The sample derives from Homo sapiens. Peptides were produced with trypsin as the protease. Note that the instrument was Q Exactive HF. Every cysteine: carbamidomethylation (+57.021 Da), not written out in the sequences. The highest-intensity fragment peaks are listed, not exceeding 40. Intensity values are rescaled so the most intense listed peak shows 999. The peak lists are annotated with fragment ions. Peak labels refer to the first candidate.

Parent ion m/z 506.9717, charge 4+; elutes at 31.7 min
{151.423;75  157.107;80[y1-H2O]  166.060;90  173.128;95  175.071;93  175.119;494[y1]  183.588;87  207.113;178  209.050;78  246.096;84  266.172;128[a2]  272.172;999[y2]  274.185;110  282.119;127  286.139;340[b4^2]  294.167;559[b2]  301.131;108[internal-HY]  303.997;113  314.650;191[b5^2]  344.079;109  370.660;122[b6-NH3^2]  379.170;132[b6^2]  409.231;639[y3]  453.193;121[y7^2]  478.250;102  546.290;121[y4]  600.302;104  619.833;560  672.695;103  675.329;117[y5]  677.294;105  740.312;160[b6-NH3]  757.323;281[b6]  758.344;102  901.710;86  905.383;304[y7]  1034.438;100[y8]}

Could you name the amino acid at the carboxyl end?
It is arginine (R).

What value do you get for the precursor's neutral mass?
That works out to 2023.858 Da: (m/z − 1.00728) × 4.

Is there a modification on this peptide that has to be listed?
No, none.

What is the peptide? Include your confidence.
RHYNGEAYEDDEHHPR
Probability correct: 99%

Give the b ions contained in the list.
b2, b4, b5 and b6.